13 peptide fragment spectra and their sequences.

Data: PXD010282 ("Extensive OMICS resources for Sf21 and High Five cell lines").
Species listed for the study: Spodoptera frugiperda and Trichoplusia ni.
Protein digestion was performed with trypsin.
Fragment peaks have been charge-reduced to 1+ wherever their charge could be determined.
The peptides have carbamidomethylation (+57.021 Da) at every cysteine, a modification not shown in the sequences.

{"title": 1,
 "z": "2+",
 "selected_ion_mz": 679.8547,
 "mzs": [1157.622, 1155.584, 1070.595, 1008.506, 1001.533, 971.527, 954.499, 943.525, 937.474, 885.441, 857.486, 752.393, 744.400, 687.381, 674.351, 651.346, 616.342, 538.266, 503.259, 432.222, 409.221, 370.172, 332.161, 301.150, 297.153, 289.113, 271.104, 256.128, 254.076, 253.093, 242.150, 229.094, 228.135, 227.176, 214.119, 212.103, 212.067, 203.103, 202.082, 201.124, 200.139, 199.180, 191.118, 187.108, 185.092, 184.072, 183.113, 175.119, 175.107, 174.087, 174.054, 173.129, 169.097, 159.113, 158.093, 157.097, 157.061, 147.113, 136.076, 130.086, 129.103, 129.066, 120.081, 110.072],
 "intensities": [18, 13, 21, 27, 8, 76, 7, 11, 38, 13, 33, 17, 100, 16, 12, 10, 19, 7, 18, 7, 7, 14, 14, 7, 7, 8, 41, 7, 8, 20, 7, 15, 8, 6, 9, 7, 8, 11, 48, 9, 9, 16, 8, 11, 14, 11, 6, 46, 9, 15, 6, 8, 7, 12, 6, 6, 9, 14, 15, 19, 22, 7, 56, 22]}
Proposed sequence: NSSVNLGALAQER, very high
Error: -0.1 ppm
Backbone bonds with an ion: 10 of 12
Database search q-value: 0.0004
Fragment assignments: {"175.119": "y1", "432.222": "y3", "503.259": "y4", "616.342": "y5", "687.381": "y6", "744.400": "y7", "857.486": "y8", "971.527": "y9", "1070.595": "y10", "1157.622": "y11", "202.082": "b2", "289.113": "b3", "158.093": "y1-NH3", "954.499": "y9-NH3", "184.072": "b2-H2O", "271.104": "b3-H2O", "370.172": "b4-H2O", "174.087": "a2", "129.066": "int. GA", "159.113": "int. SV-CO", "169.097": "int. SV-H2O", "187.108": "int. SV", "200.139": "int. NL-CO", "214.119": "int. VN", "228.135": "int. NL", "242.150": "int. LGA", "301.150": "int. SVN"}

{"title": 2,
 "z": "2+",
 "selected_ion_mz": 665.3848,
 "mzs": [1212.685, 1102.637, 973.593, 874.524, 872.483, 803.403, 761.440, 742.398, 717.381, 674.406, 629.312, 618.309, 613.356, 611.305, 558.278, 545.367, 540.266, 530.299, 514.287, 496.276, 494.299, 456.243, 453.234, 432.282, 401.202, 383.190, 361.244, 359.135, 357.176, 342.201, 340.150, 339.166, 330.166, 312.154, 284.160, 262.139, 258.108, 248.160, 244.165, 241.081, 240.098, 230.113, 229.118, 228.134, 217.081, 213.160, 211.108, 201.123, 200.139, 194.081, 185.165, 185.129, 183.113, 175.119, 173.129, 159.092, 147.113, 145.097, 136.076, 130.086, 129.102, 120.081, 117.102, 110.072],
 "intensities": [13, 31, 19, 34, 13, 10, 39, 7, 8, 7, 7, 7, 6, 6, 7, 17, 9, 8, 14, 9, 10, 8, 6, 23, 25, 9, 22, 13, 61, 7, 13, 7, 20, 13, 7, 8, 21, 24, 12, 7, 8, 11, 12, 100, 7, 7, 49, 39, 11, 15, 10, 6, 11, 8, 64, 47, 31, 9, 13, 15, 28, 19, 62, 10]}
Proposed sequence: VQEVISELALTK, very high
Error: -0.1 ppm
Backbone bonds with an ion: 10 of 11
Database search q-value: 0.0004
Fragment assignments: {"147.113": "y1", "248.160": "y2", "361.244": "y3", "432.282": "y4", "545.367": "y5", "674.406": "y6", "761.440": "y7", "874.524": "y8", "973.593": "y9", "1102.637": "y10", "228.134": "b2", "357.176": "b3", "456.243": "b4", "129.102": "y1-H2O", "130.086": "y1-NH3", "1212.685": "y11-H2O", "211.108": "b2-NH3", "339.166": "b3-H2O", "340.150": "b3-NH3", "200.139": "a2", "173.129": "int. IS-CO", "183.113": "int. IS-H2O", "185.129": "int. LA", "185.165": "int. VI-CO", "201.123": "int. IS", "213.160": "int. VI", "217.081": "int. SE", "229.118": "int. EV", "230.113": "int. QE-CO", "240.098": "int. QE-H2O", "258.108": "int. QE", "312.154": "int. ISE-H2O", "330.166": "int. ISE", "342.201": "int. EVI", "401.202": "int. SELA"}

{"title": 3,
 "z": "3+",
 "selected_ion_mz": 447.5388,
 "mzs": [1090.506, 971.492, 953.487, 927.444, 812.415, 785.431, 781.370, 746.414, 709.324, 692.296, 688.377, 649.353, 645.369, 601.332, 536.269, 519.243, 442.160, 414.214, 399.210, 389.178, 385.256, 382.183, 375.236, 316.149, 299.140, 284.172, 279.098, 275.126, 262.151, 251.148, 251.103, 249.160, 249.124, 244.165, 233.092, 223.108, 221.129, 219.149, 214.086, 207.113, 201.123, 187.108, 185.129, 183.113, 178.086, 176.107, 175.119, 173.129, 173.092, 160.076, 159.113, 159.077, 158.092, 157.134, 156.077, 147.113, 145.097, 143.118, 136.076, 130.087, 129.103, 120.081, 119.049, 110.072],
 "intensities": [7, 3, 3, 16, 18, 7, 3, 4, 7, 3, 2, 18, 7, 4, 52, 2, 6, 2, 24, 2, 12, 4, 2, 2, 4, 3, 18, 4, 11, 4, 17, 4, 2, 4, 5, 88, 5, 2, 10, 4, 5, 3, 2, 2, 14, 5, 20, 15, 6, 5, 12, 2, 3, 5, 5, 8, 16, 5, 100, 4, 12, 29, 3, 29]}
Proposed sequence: SYYDYLHHSR, very high
Error: +0.0 ppm
Backbone bonds with an ion: 8 of 9
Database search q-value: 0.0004
Fragment assignments: {"175.119": "y1", "262.151": "y2", "399.210": "y3", "536.269": "y4", "649.353": "y5", "812.415": "y6", "927.444": "y7", "1090.506": "y8", "251.103": "b2", "158.092": "y1-NH3", "382.183": "y3-NH3", "519.243": "y4-NH3", "233.092": "b2-H2O", "223.108": "a2", "275.126": "int. HH", "279.098": "int. YD", "414.214": "int. YLH", "442.160": "int. YYD", "110.072": "immonium H", "136.076": "immonium Y"}

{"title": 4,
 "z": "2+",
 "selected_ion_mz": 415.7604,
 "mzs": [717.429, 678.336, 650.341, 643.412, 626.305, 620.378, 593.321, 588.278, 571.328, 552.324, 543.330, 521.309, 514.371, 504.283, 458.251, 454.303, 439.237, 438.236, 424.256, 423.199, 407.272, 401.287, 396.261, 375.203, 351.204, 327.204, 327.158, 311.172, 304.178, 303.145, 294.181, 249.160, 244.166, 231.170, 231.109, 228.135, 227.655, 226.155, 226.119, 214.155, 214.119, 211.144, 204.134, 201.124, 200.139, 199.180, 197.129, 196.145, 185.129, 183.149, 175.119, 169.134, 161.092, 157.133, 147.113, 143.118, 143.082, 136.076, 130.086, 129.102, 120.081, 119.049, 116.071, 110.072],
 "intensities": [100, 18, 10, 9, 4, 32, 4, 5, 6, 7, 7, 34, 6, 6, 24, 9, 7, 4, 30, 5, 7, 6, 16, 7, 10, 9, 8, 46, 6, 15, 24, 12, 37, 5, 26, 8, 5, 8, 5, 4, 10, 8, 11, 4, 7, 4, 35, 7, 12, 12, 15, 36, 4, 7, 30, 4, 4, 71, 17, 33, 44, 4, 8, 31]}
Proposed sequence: IPVNLFK, very high
Error: +0.1 ppm
Backbone bonds with an ion: 6 of 6
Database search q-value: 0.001
Fragment assignments: {"147.113": "y1", "294.181": "y2", "521.309": "y4", "620.378": "y5", "717.429": "y6", "211.144": "b2", "424.256": "b4", "129.102": "y1-H2O", "130.086": "y1-NH3", "504.283": "y4-NH3", "183.149": "a2", "396.261": "a4", "311.172": "int. PVN", "327.204": "int. VNL", "375.203": "int. NLF", "571.328": "int. PVNLF", "120.081": "immonium F"}

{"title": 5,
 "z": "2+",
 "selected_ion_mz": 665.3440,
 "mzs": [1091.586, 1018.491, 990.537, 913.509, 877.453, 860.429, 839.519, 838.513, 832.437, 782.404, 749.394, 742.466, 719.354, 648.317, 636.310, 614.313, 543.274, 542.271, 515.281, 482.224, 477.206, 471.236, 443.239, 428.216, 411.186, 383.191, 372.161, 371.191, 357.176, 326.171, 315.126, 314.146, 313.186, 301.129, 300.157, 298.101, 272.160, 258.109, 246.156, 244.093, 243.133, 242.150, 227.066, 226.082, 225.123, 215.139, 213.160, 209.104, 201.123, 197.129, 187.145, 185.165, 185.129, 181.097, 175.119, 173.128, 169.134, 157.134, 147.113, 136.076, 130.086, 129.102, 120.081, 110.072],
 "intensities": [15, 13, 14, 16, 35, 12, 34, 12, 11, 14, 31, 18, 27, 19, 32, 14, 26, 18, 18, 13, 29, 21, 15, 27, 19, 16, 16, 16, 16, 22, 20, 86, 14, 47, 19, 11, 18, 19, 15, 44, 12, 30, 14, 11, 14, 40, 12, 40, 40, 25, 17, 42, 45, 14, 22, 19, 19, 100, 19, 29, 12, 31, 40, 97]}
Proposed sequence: ALQDALAGLYHAS, high
Error: +0.7 ppm
Backbone bonds with an ion: 5 of 12
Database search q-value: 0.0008
Fragment assignments: {"314.146": "y3", "477.206": "y4", "185.129": "b2", "313.186": "b3", "428.216": "b4", "411.186": "b4-NH3", "482.224": "b5-NH3", "157.134": "a2", "242.150": "int. LAG", "300.157": "int. DAL", "357.176": "int. LQD", "371.191": "int. DALA", "471.236": "int. GLYH", "110.072": "immonium H", "136.076": "immonium Y"}

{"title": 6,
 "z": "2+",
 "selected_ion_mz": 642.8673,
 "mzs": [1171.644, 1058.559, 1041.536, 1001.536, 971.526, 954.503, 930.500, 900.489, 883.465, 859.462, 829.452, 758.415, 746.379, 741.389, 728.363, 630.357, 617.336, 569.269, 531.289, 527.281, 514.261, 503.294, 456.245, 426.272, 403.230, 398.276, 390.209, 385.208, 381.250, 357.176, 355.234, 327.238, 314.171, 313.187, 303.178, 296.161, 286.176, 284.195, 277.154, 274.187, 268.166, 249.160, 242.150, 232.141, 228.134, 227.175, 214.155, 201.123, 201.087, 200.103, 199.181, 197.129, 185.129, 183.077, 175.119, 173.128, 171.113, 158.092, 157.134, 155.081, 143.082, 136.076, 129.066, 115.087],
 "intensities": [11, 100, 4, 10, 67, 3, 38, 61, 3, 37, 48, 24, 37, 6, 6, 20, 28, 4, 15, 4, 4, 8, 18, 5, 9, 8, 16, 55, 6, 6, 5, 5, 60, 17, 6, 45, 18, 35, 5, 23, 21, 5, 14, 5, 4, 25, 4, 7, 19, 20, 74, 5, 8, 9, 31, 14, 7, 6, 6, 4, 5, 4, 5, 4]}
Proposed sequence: ILGAALENLSAGR, very high
Error: +0.2 ppm
Backbone bonds with an ion: 12 of 12
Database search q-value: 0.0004
Fragment assignments: {"175.119": "y1", "232.141": "y2", "303.178": "y3", "390.209": "y4", "503.294": "y5", "617.336": "y6", "746.379": "y7", "859.462": "y8", "930.500": "y9", "1001.536": "y10", "1058.559": "y11", "1171.644": "y12", "227.175": "b2", "284.195": "b3", "355.234": "b4", "426.272": "b5", "158.092": "y1-NH3", "728.363": "y7-H2O", "1041.536": "y11-NH3", "199.181": "a2", "327.238": "a4", "398.276": "a5", "115.087": "int. AA-CO", "129.066": "int. GA", "143.082": "int. AA", "157.134": "int. AL-CO", "171.113": "int. LG", "173.128": "int. LS-CO", "185.129": "int. AL", "200.103": "int. GAA", "201.123": "int. LS", "228.134": "int. NL", "242.150": "int. LGA", "296.161": "int. ALE-H2O", "313.187": "int. LGAA", "314.171": "int. ALE", "357.176": "int. LEN", "385.208": "int. AALE"}

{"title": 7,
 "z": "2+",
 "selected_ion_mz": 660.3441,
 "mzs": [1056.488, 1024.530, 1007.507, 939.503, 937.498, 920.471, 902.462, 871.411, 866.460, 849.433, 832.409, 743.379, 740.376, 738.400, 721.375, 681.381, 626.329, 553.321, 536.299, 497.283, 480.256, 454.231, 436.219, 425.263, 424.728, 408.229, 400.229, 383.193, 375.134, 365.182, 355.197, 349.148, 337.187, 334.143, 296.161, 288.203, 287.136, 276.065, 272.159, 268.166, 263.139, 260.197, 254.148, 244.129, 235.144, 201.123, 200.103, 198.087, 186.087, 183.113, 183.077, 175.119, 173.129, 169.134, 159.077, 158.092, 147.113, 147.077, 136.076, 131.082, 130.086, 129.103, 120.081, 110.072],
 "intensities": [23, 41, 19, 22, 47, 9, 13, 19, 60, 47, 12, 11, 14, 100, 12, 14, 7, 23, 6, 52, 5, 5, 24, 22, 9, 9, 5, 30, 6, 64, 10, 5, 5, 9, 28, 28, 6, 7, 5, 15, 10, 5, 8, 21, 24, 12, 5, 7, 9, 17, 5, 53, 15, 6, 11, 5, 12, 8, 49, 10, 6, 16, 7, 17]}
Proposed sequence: (-17.03)-QALSAQGQQHLR, very high
Error: -0.4 ppm
Backbone bonds with an ion: 10 of 11
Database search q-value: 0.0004
Fragment assignments: {"175.119": "y1", "288.203": "y2", "425.263": "y3", "553.321": "y4", "681.381": "y5", "738.400": "y6", "866.460": "y7", "937.498": "y8", "1024.530": "y9", "183.077": "b2", "296.161": "b3", "383.193": "b4", "454.231": "b5", "158.092": "y1-NH3", "536.299": "y4-NH3", "721.375": "y6-NH3", "849.433": "y7-NH3", "920.471": "y8-NH3", "1007.507": "y9-NH3", "365.182": "b4-H2O", "436.219": "b5-H2O", "268.166": "a3", "355.197": "a4", "131.082": "int. SA-CO", "159.077": "int. SA", "173.129": "int. LS-CO", "183.113": "int. LS-H2O", "186.087": "int. QG", "200.103": "int. AQ", "201.123": "int. LS", "254.148": "int. ALS-H2O", "272.159": "int. ALS", "287.136": "int. SAQ", "110.072": "immonium H"}

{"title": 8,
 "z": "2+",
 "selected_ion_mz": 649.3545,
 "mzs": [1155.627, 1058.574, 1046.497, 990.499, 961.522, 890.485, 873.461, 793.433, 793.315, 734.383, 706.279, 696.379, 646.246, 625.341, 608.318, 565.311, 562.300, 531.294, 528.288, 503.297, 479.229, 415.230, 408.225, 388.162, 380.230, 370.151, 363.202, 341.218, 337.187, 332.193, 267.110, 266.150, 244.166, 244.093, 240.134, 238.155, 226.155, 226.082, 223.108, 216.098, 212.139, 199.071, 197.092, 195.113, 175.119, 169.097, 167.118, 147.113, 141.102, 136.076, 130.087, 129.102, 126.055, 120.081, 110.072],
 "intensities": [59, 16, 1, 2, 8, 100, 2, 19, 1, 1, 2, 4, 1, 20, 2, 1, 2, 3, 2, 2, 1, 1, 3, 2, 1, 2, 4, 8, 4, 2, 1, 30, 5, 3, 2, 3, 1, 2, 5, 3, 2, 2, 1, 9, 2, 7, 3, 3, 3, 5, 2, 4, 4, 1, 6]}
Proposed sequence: AAPPAPPAPPAGAGR, very high
Error: +0.4 ppm
Backbone bonds with an ion: 9 of 14
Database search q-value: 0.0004
Fragment assignments: {"175.119": "y1", "528.288": "y6", "625.341": "y7", "696.379": "y8", "793.433": "y9", "890.485": "y10", "961.522": "y11", "1058.574": "y12", "1155.627": "y13", "240.134": "b3", "337.187": "b4", "408.225": "b5", "608.318": "y7-NH3", "873.461": "y10-NH3", "212.139": "a3", "380.230": "a5", "141.102": "int. AP-CO", "167.118": "int. PP-CO", "169.097": "int. AP", "195.113": "int. PP", "266.150": "int. APP", "363.202": "int. PPAP", "531.294": "int. PPAPPA"}

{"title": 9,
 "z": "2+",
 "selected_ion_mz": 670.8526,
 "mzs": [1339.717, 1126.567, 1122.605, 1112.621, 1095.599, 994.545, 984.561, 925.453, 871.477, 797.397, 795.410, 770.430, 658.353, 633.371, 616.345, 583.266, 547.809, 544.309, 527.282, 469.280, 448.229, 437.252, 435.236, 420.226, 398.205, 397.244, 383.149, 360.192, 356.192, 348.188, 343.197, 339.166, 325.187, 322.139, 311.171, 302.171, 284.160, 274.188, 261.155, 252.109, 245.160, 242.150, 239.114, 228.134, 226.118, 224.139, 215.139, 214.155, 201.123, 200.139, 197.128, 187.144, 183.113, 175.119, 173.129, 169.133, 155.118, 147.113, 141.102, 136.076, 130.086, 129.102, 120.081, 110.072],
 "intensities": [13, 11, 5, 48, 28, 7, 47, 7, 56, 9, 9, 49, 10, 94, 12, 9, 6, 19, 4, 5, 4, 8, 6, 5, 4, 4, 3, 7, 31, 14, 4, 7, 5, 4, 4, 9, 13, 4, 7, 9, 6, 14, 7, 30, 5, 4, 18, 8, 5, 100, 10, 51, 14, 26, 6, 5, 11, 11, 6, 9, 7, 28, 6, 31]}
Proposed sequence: TLSLMHNPVSNK, very high
Error: -0.9 ppm
Backbone bonds with an ion: 8 of 11
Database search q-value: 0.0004
Fragment assignments: {"147.113": "y1", "261.155": "y2", "348.188": "y3", "544.309": "y5", "658.353": "y6", "795.410": "y7", "398.205": "y7^2", "1126.567": "y10", "215.139": "b2", "302.171": "b3", "797.397": "b7", "129.102": "y1-H2O", "130.086": "y1-NH3", "527.282": "y5-NH3", "197.128": "b2-H2O", "284.160": "b3-H2O", "397.244": "b4-H2O", "187.144": "a2", "311.171": "int. NPV", "383.149": "int. MHN", "448.229": "int. HNPV", "110.072": "immonium H"}

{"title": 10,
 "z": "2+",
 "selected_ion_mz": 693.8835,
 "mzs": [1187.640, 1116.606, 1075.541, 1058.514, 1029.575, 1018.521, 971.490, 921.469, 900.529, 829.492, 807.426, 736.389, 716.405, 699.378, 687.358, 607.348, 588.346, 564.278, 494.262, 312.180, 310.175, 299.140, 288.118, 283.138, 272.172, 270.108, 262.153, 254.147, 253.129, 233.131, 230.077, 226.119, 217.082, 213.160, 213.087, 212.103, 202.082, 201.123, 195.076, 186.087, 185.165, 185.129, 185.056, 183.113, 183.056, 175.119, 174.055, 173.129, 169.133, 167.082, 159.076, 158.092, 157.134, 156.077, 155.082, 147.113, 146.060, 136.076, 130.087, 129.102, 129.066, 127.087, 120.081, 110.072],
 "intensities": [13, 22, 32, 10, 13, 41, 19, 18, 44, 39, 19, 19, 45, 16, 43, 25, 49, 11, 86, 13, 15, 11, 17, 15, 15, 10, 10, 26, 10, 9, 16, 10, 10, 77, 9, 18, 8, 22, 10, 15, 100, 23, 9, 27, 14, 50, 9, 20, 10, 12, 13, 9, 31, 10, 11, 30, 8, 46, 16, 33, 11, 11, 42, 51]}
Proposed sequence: LVVGPNAELPSYK, very high
Error: -2.2 ppm
Backbone bonds with an ion: 10 of 12
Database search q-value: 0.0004
Fragment assignments: {"147.113": "y1", "310.175": "y2", "494.262": "y4", "607.348": "y5", "736.389": "y6", "807.426": "y7", "921.469": "y8", "1018.521": "y9", "1075.541": "y10", "213.160": "b2", "129.102": "y1-H2O", "130.087": "y1-NH3", "1058.514": "y10-NH3", "185.165": "a2", "283.138": "int. PNA", "136.076": "immonium Y"}

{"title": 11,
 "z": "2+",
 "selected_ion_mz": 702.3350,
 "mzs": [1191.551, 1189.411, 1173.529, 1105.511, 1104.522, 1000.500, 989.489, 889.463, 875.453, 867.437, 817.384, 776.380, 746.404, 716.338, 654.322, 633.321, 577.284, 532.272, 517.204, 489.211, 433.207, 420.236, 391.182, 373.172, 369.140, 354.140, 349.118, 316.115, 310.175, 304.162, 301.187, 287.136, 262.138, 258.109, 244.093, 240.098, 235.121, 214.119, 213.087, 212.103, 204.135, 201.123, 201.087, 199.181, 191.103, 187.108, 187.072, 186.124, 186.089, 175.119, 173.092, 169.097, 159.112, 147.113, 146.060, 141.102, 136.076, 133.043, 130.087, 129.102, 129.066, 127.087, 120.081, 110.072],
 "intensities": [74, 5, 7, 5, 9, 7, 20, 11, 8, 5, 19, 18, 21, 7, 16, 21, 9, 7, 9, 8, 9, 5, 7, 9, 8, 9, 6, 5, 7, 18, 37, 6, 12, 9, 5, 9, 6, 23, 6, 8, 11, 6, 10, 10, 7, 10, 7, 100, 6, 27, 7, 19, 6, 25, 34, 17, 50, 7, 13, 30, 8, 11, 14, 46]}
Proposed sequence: EGAEQLAQSVEDK, high
Error: -1.5 ppm
Backbone bonds with an ion: 8 of 12
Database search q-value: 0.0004
Fragment assignments: {"147.113": "y1", "262.138": "y2", "391.182": "y3", "577.284": "y5", "776.380": "y7", "889.463": "y8", "187.072": "b2", "258.109": "b3", "129.102": "y1-H2O", "130.087": "y1-NH3", "373.172": "y3-H2O", "1000.500": "y9-NH3", "240.098": "b3-H2O", "369.140": "b4-H2O"}

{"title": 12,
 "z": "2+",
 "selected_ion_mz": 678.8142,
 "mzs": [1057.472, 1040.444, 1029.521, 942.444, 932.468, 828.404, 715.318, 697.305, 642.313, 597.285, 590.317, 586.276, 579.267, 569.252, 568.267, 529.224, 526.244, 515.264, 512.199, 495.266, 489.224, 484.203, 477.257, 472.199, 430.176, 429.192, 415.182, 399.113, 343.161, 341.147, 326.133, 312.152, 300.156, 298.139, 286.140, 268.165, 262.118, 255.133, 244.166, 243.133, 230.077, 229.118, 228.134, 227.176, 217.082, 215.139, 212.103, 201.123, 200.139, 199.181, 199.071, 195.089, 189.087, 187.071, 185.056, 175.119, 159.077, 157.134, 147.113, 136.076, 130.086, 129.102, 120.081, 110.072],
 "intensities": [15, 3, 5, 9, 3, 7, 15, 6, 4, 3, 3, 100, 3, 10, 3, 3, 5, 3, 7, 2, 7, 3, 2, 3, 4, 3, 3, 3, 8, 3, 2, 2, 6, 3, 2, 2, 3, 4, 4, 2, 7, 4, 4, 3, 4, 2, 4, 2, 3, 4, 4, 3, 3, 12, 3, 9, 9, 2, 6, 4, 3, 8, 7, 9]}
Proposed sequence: DAIDNLEPPGCR, very high
Error: -0.1 ppm
Backbone bonds with an ion: 8 of 11
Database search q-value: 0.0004
Fragment assignments: {"175.119": "y1", "489.224": "y4", "586.276": "y5", "715.318": "y6", "828.404": "y7", "942.444": "y8", "1057.472": "y9", "187.071": "b2", "300.156": "b3", "415.182": "b4", "529.224": "b5", "642.313": "b6", "472.199": "y4-NH3", "569.252": "y5-NH3", "697.305": "y6-H2O", "1040.444": "y9-NH3", "512.199": "b5-NH3", "159.077": "a2", "200.139": "int. NL-CO", "201.123": "int. ID-CO", "215.139": "int. LE-CO", "228.134": "int. NL", "229.118": "int. ID", "230.077": "int. DN", "243.133": "int. LE", "343.161": "int. IDN"}

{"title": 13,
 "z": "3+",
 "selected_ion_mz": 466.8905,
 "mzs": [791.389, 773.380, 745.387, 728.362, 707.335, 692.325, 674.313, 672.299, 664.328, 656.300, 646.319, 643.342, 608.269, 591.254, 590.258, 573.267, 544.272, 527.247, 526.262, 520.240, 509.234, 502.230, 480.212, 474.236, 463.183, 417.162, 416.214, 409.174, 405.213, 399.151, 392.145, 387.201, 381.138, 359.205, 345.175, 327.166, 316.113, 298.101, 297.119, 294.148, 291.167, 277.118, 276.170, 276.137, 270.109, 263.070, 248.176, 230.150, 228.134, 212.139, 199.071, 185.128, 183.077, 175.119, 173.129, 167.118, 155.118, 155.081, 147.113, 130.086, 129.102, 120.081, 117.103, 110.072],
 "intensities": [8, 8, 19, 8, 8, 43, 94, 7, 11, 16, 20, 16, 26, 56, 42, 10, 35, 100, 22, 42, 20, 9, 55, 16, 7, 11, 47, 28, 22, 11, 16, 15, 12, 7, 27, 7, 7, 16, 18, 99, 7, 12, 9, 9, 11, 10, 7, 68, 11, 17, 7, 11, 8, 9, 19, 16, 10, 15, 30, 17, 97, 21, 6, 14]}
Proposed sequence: KFEDATVQADM(+15.99)K, very high
Error: -0.0 ppm
Backbone bonds with an ion: 9 of 11
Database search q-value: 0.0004
Fragment assignments: {"147.113": "y1", "294.148": "y2", "409.174": "y3", "480.212": "y4", "608.269": "y5", "707.335": "y6", "276.170": "b2", "405.213": "b3", "520.240": "b4", "692.325": "b6", "791.389": "b7", "129.102": "y1-H2O", "130.086": "y1-NH3", "230.150": "y2-CH4SO", "276.137": "y2-H2O", "277.118": "y2-NH3", "345.175": "y3-CH4SO", "392.145": "y3-NH3", "416.214": "y4-CH4SO", "463.183": "y4-NH3", "544.272": "y5-CH4SO", "590.258": "y5-H2O", "643.342": "y6-CH4SO", "387.201": "b3-H2O", "502.230": "b4-H2O", "573.267": "b5-H2O", "674.313": "b6-H2O", "773.380": "b7-H2O", "248.176": "a2", "664.328": "a6", "228.134": "int. VQ", "263.070": "int. DM(+15.99)", "298.101": "int. EDA-H2O", "316.113": "int. EDA", "417.162": "int. EDAT", "120.081": "immonium F"}